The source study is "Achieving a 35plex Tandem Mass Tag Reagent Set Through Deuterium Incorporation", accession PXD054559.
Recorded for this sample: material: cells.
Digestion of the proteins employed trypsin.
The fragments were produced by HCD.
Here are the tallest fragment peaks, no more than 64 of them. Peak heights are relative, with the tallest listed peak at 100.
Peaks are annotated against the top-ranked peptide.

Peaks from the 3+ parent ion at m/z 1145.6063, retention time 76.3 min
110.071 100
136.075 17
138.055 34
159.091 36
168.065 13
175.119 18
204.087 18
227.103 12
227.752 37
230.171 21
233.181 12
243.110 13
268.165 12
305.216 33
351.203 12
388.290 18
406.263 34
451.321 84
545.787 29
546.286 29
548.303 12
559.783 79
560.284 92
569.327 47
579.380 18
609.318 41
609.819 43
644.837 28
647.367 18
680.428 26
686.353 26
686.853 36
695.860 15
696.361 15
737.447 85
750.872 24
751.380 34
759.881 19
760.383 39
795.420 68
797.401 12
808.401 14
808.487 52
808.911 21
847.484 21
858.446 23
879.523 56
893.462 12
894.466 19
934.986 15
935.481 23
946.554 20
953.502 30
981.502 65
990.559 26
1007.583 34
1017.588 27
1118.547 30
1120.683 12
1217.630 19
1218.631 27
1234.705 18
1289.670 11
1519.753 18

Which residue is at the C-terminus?
K = lysine.

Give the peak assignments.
{"110.071": "imm. H", "136.075": "imm. Y", "159.091": "imm. W", "227.103": "internal-PE", "243.110": "internal-QN", "268.165": "internal-PVA", "305.216": "tag ion", "406.263": "b(1)+", "451.321": "y(1)+", "559.783": "b(6)++", "560.284": "b(6)++ isotope", "569.327": "b(2)+", "579.380": "y(2)+", "609.318": "b(7)++", "609.819": "b(7)++ isotope", "644.837": "b(8)++", "680.428": "y(3)+", "686.353": "b(9)-H2O++", "686.853": "b(9)-H2O++ isotope", "737.447": "y(4)+", "750.872": "b(10)-H2O++", "751.380": "b(10)-H2O++ isotope", "759.881": "b(10)++", "795.420": "b(4)+", "808.401": "b(11)++", "808.487": "y(5)+", "879.523": "y(6)+", "893.462": "b(13)++", "934.986": "b(14)-H2O++", "935.481": "b(14)-H2O++ isotope", "953.502": "a(5)+", "981.502": "b(5)+", "990.559": "y(7)-NH3+", "1007.583": "y(7)+", "1217.630": "b(7)+", "1218.631": "b(7)+ isotope", "1234.705": "y(9)+"}

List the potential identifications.
[+304.2071]-TYPEWHVATEPVATWQNIQAAGTQK[+304.2071]
Assignment confidence: very strong, 99%